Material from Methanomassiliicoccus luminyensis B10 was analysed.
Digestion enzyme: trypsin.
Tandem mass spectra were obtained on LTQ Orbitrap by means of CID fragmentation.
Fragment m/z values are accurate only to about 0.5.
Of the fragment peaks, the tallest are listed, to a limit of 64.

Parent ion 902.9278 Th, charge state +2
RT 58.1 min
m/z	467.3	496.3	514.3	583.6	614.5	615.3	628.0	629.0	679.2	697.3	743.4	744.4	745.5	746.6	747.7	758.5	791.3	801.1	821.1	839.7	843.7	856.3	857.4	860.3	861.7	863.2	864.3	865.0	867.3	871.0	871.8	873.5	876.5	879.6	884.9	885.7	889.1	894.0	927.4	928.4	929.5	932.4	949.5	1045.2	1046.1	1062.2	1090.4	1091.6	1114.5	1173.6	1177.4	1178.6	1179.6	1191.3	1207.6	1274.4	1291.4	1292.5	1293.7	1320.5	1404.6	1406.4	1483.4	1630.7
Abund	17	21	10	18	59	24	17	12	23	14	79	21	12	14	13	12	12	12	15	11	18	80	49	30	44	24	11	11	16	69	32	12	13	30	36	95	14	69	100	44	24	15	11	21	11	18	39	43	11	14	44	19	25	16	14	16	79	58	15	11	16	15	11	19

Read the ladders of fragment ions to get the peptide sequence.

For the precursor at m/z 902.9278 in charge state 2+, the neutral mass is 1803.841 Da.

The y-ion series, read from the C-terminus, with a start of 19.018 (water plus a proton):
y(n) 467.3: +448.3 = a gap of unknown composition
y(n) 614.5: +147.2 = maybe F, or M(+15.99)
y(n) 743.4: +128.9 = E
y(n) 856.3: +112.9 = L/I
y(n) 927.4: +71.1 = A
y(n) 1090.4: +163.0 = Y
y(n) 1177.4: +87.0 = S
y(n) 1291.4: +114.0 = N
y(n) 1404.6: +113.2 = L/I
How far from the last y ion to MH+? 400.2 = a gap of unknown composition

b ladder from the N-terminus, baseline proton = 1.007:
b(n) 514.3: +513.3 = a gap of unknown composition
b(n) 949.5: +435.2 = a gap of unknown composition
b(n) 1630.7: +681.2 = a gap of unknown composition
MH+ minus water minus the last b ion: 156.1 = R

b 1630.7 plus y 467.3 differs from the neutral mass plus two protons by 292.1 = a mass that would fit E + Y

Putting the steps together: [gap 400.2]LNSYALE[gap 147.2][gap 292.1]R. This is not a full sequence. Read L as L or I.

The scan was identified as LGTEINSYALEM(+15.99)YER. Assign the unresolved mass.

LGTE accounts for the 400.2 gap (calc. 400.196).
M(+15.99) accounts for the 147.2 gap (calc. 147.035).
YE accounts for the 292.1 gap (calc. 292.106).
Total: 1803.835 Da calculated, 1803.841 Da from the precursor.

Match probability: 99%
Peak assignments:
467.3: y3+
614.5: y4+
743.4: y5+
856.3: y6+
927.4: y7+
1090.4: y8+
1177.4: y9+
1291.4: y10+
1404.6: y11+
514.3: b5+
949.5: b9+
1630.7: b14+
496.3: b5-H2O+
697.3: b7-H2O+
860.3: b8-H2O+
932.4: b9-NH3+
1173.6: b11-H2O+
1320.5: b12-H2O+
894.0: p-H2O++
615.3: y4+ iso1
744.4: y5+ iso1
857.4: y6+ iso1
928.4: y7+ iso1
1178.6: y9+ iso1
1292.5: y10+ iso1